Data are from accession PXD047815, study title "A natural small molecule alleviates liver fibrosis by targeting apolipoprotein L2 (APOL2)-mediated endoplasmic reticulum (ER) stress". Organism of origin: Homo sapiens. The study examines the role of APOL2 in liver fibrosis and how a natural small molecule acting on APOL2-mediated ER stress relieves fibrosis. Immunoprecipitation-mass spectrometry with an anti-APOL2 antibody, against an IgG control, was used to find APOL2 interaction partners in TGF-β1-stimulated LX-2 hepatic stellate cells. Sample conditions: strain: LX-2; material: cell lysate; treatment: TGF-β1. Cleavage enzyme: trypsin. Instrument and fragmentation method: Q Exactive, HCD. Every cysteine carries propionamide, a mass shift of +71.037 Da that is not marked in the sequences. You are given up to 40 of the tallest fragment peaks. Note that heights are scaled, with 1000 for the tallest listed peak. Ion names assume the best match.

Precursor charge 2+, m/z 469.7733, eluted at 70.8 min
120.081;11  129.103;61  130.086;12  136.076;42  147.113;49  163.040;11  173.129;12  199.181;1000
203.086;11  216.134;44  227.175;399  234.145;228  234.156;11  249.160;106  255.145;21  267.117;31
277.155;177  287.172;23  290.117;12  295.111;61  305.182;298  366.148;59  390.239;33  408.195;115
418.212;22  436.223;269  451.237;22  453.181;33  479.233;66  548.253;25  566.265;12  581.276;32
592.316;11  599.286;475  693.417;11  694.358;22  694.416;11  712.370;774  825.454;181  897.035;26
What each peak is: {"147.113": "y1", "599.286": "y4", "712.370": "y5", "825.454": "y6", "227.175": "b2", "129.103": "y1-H2O", "130.086": "y1-NH3", "581.276": "y4-H2O", "694.358": "y5-H2O", "199.181": "a2", "366.148": "internal FW[+31.9898]", "453.181": "internal SFW[+31.9898]", "566.265": "internal LSFW[+31.9898]", "120.081": "immonium F"}
Leading candidate: LLLSFW[+31.9898]K [probable]
PTMs: dioxidation on W6
Error: +5.0 ppm
Matched intensity: 65%
Backbone bonds with an ion: 4 of 6
Species: Homo sapiens
Observed mass: 937.532 Da
Stretches of unproven order: S4-W6